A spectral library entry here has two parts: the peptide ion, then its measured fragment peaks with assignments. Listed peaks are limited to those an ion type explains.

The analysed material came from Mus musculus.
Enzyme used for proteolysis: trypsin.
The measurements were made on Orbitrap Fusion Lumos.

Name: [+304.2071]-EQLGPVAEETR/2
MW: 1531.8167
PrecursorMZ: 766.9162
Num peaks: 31
112.087 5 imm R-NH3
158.092 10 y1-NH3
175.118 44 y1
259.139 16 y2-NH3
276.166 100 y2
305.214 17 cleaved tag
325.188 4 int(GPVA)
405.209 29 y3
406.262 17 a1
434.256 52 b1
534.250 9 y4
534.320 14 a2
562.315 50 b2
605.289 13 y5
647.403 15 a3
675.398 38 b3
715.396 4 b4-NH3
732.419 60 b4
784.385 5 y7-NH3
801.409 21 y7
841.403 15 y8-NH3
858.430 64 y8
900.545 14 a6
928.541 16 b6
971.513 25 y9
999.577 7 b7
1081.559 5 y10-H2O
1082.550 18 y10-NH3
1099.571 52 y10
1128.621 15 b8
1257.665 13 b9
Reliability: 99%

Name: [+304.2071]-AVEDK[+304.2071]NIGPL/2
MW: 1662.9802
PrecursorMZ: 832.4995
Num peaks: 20
229.154 16 y2
286.176 8 y3
305.214 33 cleaved tag
348.256 9 a1
376.251 55 b1
475.319 24 b2
547.351 9 int(K[+304.2071]N)
604.361 18 b3
677.379 8 int(EDK[+304.2071])
717.455 6 int(K[+304.2071]NIG)
719.389 60 b4
945.605 28 y6
1151.692 5 b5
1189.675 12 y8
1237.739 25 a6
1265.733 100 b6
1288.741 8 y9
1350.822 43 a7
1378.816 50 b7
1435.839 43 b8
Reliability: 99%

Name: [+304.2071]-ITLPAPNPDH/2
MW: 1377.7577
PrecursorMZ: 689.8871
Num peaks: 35
110.071 36 imm H
156.076 92 y1
169.097 4 int(PA)
184.108 5 int(PN-CO)
212.102 30 int(PN)
253.093 5 y2-H2O
271.103 24 y2
305.214 12 cleaved tag
327.130 4 int(NPD)
350.145 26 y3-H2O
368.156 74 y3
380.192 6 int(PAPN)
390.303 15 a1
418.298 45 b1
424.182 15 int(PNPD)
465.173 4 y4-NH3
482.199 6 y4
501.335 10 b2-H2O
519.345 54 b2
561.241 5 y5-H2O
579.251 33 y5
592.271 5 int(PAPNPD)
604.434 14 a3
614.419 26 b3-H2O
632.429 100 b3
650.286 3 y6
729.329 3 y7-H2O
729.481 10 b4
747.341 15 y7
772.523 14 a5
800.518 63 b5
860.426 4 y8
983.616 4 a7
1011.613 17 b7
1206.666 7 b9-NH3
Reliability: 99%

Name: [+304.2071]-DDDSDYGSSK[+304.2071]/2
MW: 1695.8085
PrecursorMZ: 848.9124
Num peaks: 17
305.215 40 cleaved tag
420.242 39 b1
451.320 47 y1
535.269 36 b2
538.353 48 y2
650.294 39 b3
682.406 35 y4
719.320 15 b4-H2O
737.329 13 b4
845.469 81 y5
852.356 100 b5
1015.418 31 b6
1047.526 44 y7
1072.440 25 b7
1159.462 17 b8
1162.556 24 y8
1246.495 17 b9
Reliability: 99%

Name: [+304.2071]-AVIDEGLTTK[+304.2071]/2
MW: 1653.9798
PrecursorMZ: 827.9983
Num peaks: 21
305.214 37 cleaved tag
348.256 18 a1
376.252 100 b1
447.326 11 a2
451.320 41 y1
475.320 96 b2
552.367 40 y2
588.404 23 b3
653.415 57 y3
703.431 71 b4
766.498 16 y4
823.520 32 y5
832.476 23 b5
889.495 44 b6
952.562 38 y6
974.586 8 a7
1002.578 46 b7
1067.589 28 y7
1103.635 14 b8
1180.680 17 y8
1279.744 12 y9
Reliability: 99%